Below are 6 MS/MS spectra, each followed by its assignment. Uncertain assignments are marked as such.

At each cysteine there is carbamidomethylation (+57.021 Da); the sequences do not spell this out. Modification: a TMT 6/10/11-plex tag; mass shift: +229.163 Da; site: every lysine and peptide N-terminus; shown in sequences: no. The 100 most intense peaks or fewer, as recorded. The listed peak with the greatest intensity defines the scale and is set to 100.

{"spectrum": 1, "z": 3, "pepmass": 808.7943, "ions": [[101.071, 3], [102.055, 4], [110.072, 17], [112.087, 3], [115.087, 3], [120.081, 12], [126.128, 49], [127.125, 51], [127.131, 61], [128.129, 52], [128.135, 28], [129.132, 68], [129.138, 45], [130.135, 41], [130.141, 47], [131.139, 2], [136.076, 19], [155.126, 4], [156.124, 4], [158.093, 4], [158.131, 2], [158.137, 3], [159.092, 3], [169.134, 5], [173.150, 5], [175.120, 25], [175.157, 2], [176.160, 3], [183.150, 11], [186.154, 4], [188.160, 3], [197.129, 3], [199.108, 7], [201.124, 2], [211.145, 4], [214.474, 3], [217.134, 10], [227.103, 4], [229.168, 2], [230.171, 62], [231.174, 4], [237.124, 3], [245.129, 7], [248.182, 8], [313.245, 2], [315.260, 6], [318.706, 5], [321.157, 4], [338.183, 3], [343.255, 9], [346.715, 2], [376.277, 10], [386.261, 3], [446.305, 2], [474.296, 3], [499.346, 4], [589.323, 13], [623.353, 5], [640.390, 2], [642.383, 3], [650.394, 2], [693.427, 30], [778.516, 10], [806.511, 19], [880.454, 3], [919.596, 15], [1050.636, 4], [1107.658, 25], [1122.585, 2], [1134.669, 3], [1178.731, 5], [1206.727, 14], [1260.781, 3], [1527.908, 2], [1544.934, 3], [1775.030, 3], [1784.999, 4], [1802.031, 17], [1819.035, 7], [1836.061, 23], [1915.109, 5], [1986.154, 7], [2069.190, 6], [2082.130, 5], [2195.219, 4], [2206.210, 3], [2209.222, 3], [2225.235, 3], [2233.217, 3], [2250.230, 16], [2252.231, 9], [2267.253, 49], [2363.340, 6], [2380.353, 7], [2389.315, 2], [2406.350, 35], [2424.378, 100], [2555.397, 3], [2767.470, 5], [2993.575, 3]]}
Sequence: LMDIKSRLEQEIATYR
Posterior probability: 0.99
Annotation: 101.07 = Imm-Q, 102.06 = Imm-E, 112.09 = Imm-R-NH3, 126.13 = reporter, 127.13 = reporter, 127.13 = reporter, 128.13 = reporter, 128.14 = reporter, 129.13 = reporter, 129.14 = reporter, 130.14 = reporter, 130.14 = reporter, 131.14 = reporter, 136.08 = Imm-Y, 158.09 = y1-NH3, 175.12 = y1, 230.17 = cleaved tag, 231.17 = cleaved tag iso1, 315.26 = a1, 321.16 = y2-NH3, 338.18 = y2, 343.26 = b1, 446.31 = a2, 474.30 = b2, 589.32 = b3, 623.35 = y5, 880.45 = y7, 1122.59 = y9, 1527.91 = b9-NH3, 1544.93 = b9, 1785.00 = b11-NH3, 1802.03 = b11, 1819.04 = y13-NH3, 1836.06 = y13, 1915.11 = b12, 1986.15 = b13, 2069.19 = b14-H2O, 2082.13 = y15, 2424.38 = precursor

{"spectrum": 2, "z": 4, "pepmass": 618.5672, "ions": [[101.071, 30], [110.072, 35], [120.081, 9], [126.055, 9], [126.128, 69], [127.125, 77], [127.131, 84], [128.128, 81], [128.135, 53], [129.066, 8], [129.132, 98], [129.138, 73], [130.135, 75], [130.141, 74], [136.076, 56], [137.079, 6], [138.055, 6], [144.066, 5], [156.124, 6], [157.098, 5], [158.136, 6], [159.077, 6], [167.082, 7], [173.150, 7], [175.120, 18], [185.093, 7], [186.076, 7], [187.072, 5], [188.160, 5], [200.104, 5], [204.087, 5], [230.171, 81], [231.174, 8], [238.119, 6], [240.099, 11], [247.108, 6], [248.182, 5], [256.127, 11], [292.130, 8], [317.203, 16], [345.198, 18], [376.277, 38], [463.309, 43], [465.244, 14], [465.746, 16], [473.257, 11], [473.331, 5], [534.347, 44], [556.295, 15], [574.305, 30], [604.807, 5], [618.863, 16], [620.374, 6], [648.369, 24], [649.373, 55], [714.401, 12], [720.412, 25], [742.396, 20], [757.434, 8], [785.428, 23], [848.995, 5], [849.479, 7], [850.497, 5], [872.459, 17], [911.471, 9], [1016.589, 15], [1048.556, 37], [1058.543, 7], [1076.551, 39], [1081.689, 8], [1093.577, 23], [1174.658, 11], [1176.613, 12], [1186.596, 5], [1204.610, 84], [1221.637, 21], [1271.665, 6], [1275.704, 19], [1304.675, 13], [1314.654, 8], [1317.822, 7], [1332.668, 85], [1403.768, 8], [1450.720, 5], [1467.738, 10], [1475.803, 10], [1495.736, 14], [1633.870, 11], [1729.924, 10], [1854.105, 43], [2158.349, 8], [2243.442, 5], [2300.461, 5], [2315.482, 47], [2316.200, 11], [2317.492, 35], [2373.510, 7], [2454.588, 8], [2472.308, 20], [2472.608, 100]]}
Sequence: SPPHHSGFQQYQQADASK
Posterior probability: 0.99
Annotation: 101.07 = Imm-Q, 110.07 = Imm-H, 120.08 = Imm-F, 126.13 = reporter, 127.13 = reporter, 127.13 = reporter, 128.13 = reporter, 128.14 = reporter, 129.13 = reporter, 129.14 = reporter, 130.14 = reporter, 130.14 = reporter, 136.08 = Imm-Y, 137.08 = Imm-Y iso1, 159.08 = internal-AS, 187.07 = internal-AD, 200.10 = internal-QA, 230.17 = cleaved tag, 231.17 = cleaved tag iso1, 292.13 = internal-QY, 317.20 = b1, 376.28 = y1, 463.31 = y2, 465.24 = b7^2, 465.75 = b7^2 iso1, 534.35 = y3, 620.37 = a4, 648.37 = b4, 649.37 = y4, 720.41 = y5, 757.43 = a5, 785.43 = b5, 872.46 = b6, 911.47 = b7-H2O, 1048.56 = a8, 1058.54 = b8-H2O, 1076.55 = b8, 1176.61 = a9, 1186.60 = b9-H2O, 1204.61 = b9, 1304.68 = a10, 1314.65 = b10-H2O, 1332.67 = b10, 1467.74 = a11, 1495.74 = b11

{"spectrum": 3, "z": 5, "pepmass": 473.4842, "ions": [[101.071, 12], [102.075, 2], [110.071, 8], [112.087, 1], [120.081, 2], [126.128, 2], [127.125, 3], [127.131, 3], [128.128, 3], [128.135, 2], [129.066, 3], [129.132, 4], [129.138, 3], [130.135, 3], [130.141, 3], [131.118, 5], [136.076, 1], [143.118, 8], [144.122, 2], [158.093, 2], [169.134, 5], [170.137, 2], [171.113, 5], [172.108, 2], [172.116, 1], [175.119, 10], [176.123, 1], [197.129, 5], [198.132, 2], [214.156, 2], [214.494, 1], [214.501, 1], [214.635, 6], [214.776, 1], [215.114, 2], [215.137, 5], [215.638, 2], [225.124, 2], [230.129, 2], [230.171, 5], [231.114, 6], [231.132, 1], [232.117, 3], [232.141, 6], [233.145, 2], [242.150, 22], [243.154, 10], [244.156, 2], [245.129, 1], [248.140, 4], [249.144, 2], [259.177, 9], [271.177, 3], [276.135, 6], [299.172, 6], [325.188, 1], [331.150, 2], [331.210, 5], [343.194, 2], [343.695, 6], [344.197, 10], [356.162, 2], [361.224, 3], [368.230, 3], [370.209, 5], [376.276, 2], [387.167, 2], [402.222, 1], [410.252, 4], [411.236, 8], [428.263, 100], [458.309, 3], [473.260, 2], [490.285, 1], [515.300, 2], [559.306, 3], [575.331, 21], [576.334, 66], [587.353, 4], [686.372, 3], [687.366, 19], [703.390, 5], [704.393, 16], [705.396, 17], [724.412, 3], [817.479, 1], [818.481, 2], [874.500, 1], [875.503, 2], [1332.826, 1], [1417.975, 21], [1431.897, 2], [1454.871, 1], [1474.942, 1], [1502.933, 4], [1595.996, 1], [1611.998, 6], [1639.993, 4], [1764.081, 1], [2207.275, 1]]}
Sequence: SWKDKVAHHEGLIR
Posterior probability: 0.90
Annotation: 110.07 = Imm-H, 112.09 = Imm-R-NH3, 126.13 = reporter, 127.13 = reporter, 127.13 = reporter, 128.13 = reporter, 128.14 = reporter, 129.13 = reporter, 129.14 = reporter, 130.14 = reporter, 130.14 = reporter, 158.09 = y1-NH3, 175.12 = y1, 176.12 = y1 iso1, 230.17 = cleaved tag, 271.18 = y2-NH3, 458.31 = y4, 587.35 = y5, 724.41 = y6, 1332.83 = b5, 1431.90 = b6, 1474.94 = a7, 1502.93 = b7, 1612.00 = a8, 1639.99 = b8

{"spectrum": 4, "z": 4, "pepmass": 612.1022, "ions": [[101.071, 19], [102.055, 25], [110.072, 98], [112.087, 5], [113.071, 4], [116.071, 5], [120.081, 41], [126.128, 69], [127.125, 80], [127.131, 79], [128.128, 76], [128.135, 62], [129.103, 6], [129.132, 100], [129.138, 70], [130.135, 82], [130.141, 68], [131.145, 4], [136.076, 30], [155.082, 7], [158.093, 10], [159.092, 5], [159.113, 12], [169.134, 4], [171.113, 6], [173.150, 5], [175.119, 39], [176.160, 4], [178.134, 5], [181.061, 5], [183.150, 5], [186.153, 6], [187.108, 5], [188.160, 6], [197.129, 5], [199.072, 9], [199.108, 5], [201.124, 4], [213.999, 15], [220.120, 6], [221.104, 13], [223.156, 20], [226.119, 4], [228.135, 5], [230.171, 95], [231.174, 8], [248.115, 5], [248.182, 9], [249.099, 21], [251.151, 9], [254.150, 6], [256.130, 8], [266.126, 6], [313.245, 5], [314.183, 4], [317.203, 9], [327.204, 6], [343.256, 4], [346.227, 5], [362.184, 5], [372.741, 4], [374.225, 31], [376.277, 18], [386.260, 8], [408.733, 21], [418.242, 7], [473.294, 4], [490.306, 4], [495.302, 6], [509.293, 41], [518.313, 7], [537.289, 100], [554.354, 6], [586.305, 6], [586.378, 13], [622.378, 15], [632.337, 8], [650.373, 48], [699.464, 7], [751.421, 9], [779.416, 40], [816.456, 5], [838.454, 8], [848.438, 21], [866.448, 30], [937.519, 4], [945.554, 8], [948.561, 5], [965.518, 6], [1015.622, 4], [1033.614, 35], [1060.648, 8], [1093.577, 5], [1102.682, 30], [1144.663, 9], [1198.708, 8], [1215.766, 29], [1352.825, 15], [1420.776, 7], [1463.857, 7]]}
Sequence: SGYIESVQHILKDVSGVR
Posterior probability: 0.99
Annotation: 101.07 = Imm-Q, 102.06 = Imm-E, 110.07 = Imm-H, 112.09 = Imm-R-NH3, 126.13 = reporter, 127.13 = reporter, 127.13 = reporter, 128.13 = reporter, 128.14 = reporter, 129.13 = reporter, 129.14 = reporter, 130.14 = reporter, 130.14 = reporter, 131.15 = reporter, 136.08 = Imm-Y, 158.09 = y1-NH3, 159.11 = internal-SV-CO, 175.12 = y1, 187.11 = internal-SV, 223.16 = internal-HI-CO, 228.14 = internal-VQ, 230.17 = cleaved tag, 231.17 = cleaved tag iso1, 251.15 = internal-HI, 266.13 = internal-QH, 314.18 = y3-NH3, 317.20 = b1, 346.23 = a2, 374.23 = b2, 418.24 = y4, 473.29 = internal-KD, 495.30 = y7^2, 509.29 = a3, 537.29 = b3, 586.38 = internal-LKD, 622.38 = a4, 632.34 = y6, 650.37 = b4, 699.46 = internal-ILKD, 751.42 = a5, 779.42 = b5, 838.45 = a6, 848.44 = b6-H2O, 866.45 = b6, 937.52 = a7, 965.52 = b7, 1093.58 = b8, 1102.68 = y8, 1215.77 = y9, 1352.83 = y10, 1463.86 = y11-NH3

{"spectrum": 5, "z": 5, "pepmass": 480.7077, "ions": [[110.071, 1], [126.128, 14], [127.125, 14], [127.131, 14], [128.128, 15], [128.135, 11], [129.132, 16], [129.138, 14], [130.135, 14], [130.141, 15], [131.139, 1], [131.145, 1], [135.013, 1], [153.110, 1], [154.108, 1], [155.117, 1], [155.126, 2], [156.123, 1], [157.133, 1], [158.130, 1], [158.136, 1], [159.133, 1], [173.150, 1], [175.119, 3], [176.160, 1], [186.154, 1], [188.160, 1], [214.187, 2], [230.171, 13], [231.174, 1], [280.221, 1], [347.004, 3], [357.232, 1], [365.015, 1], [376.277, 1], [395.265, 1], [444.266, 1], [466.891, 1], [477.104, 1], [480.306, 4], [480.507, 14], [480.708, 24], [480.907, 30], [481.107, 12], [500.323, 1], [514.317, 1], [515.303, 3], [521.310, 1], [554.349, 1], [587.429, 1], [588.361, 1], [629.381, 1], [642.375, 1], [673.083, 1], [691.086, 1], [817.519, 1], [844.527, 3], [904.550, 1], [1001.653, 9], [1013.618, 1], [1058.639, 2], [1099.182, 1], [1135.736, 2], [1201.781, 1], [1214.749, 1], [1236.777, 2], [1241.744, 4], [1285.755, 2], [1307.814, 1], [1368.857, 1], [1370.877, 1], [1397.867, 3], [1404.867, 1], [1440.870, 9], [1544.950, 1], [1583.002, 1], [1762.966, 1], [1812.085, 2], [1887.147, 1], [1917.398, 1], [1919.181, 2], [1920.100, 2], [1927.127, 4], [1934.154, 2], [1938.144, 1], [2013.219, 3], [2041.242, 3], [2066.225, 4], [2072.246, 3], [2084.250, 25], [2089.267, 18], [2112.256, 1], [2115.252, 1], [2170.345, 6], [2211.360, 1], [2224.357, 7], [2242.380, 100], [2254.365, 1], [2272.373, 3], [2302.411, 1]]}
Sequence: KTESHKPGKNK
Posterior probability: 0.60
Annotation: 110.07 = Imm-H, 126.13 = reporter, 127.13 = reporter, 127.13 = reporter, 128.13 = reporter, 128.14 = reporter, 129.13 = reporter, 129.14 = reporter, 130.14 = reporter, 130.14 = reporter, 131.14 = reporter, 131.15 = reporter, 230.17 = cleaved tag, 231.17 = cleaved tag iso1, 376.28 = y1, 444.27 = b4-NH3^2, 477.10 = precursor-H2O^5, 480.71 = precursor^5, 480.91 = precursor^5 iso1, 481.11 = precursor^5 iso2, 521.31 = b5^2, 587.43 = b1, 817.52 = b3, 904.55 = b4, 1001.65 = y5, 1583.00 = y8

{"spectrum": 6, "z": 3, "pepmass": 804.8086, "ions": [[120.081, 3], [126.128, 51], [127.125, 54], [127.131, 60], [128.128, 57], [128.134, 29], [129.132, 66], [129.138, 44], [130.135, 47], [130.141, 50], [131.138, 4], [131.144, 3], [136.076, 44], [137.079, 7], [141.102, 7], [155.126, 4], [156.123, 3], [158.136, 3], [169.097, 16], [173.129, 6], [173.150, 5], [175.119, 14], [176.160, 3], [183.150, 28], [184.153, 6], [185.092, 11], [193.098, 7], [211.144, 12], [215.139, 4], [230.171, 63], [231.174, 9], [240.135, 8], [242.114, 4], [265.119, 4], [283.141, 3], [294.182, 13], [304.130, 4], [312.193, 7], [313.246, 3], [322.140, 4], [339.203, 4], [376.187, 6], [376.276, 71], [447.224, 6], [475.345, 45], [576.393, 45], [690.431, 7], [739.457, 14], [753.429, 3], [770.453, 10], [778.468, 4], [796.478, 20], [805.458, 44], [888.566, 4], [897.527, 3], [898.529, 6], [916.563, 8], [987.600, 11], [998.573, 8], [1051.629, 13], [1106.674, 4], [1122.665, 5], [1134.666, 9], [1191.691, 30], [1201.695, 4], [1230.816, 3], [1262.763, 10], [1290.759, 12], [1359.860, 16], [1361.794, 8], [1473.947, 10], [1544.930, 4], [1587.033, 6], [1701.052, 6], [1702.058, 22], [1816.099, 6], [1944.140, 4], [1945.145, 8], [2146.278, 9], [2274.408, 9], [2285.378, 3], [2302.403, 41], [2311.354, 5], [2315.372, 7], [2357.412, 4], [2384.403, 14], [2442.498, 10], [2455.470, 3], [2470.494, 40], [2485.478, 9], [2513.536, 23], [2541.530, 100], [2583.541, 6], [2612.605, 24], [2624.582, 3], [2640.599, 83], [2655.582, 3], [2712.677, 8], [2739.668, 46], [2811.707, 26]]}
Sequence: NKSGAAFGVAPALPGQVTIR
Posterior probability: 0.90
Annotation: 120.08 = Imm-F, 126.13 = reporter, 127.13 = reporter, 127.13 = reporter, 128.13 = reporter, 128.13 = reporter, 129.13 = reporter, 129.14 = reporter, 130.14 = reporter, 130.14 = reporter, 131.14 = reporter, 131.14 = reporter, 175.12 = y1, 230.17 = cleaved tag, 231.17 = cleaved tag iso1, 753.43 = y7-NH3, 770.45 = y7, 888.57 = a5, 916.56 = b5, 987.60 = b6, 1051.63 = y10, 1106.67 = a7, 1122.67 = y11, 1134.67 = b7, 1191.69 = b8, 1262.76 = a9, 1290.76 = b9, 1361.79 = b10

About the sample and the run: The sample was prepared from Homo sapiens. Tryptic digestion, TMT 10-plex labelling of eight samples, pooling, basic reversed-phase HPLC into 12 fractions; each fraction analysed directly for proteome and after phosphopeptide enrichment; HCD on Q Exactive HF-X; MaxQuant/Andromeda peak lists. Protease for the digest: trypsin. Acquired on Q Exactive HF-X. Charge deconvolution was applied to those fragments whose charge was readable.